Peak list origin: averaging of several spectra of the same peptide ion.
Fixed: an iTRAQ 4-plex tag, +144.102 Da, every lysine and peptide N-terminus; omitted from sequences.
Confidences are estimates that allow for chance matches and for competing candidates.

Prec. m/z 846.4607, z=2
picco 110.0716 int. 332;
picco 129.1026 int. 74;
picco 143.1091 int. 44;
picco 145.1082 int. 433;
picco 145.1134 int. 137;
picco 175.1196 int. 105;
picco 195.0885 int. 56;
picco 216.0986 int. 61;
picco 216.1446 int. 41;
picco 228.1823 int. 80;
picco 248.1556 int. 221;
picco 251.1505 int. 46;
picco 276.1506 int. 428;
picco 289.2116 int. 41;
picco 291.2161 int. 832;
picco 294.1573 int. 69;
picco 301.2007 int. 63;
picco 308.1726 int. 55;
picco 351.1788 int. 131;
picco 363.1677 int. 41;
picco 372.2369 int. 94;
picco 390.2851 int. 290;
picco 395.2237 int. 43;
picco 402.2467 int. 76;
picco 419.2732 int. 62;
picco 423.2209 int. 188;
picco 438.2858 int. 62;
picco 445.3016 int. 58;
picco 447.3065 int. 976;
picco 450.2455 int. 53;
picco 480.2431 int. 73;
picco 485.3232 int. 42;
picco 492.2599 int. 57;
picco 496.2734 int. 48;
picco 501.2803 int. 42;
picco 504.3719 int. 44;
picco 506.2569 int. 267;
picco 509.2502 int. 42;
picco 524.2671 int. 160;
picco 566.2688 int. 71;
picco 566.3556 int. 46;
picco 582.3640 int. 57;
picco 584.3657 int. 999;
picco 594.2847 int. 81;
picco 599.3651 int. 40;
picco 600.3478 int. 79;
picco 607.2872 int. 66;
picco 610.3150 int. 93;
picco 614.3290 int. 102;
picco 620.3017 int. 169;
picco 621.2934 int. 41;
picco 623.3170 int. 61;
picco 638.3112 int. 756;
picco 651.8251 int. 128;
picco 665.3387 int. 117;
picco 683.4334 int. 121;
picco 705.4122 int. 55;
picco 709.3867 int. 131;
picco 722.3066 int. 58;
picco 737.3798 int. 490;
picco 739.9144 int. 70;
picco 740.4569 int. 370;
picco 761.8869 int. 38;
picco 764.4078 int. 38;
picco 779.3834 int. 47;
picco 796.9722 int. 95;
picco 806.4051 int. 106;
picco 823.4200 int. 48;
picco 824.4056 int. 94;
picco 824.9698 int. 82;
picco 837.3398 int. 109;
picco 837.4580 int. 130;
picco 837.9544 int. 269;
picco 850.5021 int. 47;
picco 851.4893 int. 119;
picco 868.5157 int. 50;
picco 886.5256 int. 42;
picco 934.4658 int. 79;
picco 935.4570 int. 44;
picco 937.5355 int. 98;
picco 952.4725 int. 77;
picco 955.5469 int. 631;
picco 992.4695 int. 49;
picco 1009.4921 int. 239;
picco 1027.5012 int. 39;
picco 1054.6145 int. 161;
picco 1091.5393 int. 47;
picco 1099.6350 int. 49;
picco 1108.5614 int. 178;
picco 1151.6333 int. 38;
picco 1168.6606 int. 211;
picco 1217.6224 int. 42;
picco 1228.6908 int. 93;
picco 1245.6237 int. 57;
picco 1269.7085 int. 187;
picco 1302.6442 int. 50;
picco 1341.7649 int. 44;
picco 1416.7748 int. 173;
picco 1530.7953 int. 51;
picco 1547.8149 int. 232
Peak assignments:
291.2161 y1+
390.2851 y2+
447.3065 y3+
584.3657 y4+
683.4334 y5+
740.4569 y6+
868.5157 y7+
955.5469 y8+
1054.6145 y9+
1168.6606 y10+
1269.7085 y11+
1416.7748 y12+
276.1506 b1+
423.2209 b2+
524.2671 b3+
638.3112 b4+
737.3798 b5+
824.4056 b6+
952.4725 b7+
1009.4921 b8+
1108.5614 b9+
1245.6237 b10+
623.3170 b10++
1302.6442 b11+
651.8251 b11++
566.3556 y4-H2O+
851.4893 y7-NH3+
937.5355 y8-H2O+
1151.6333 y10-NH3+
506.2569 b3-H2O+
620.3017 b4-H2O+
806.4051 b6-H2O+
934.4658 b7-H2O+
992.4695 b8-NH3+
1091.5393 b9-NH3+
248.1556 a1+
395.2237 a2+
496.2734 a3+
610.3150 a4+
709.3867 a5+
1217.6224 a10+
837.4580 prec-H2O++
837.9544 prec-NH3++
195.0885 internal-HG
216.0986 internal-TN
294.1573 internal-GVH
351.1788 internal-GVHG
363.1677 internal-FTN
110.0716 immonium H
145.1082 tag ion
935.4570 b7-H2O+ 13C
First choice: MFTNVSQGVHGVK
Confidence in the match: 0.99
Next best: none in contention
Intensity explained: 77%
Bond coverage: 12 of 12

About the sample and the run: Sample origin: Plasmodium falciparum. Acquired with HCD fragmentation.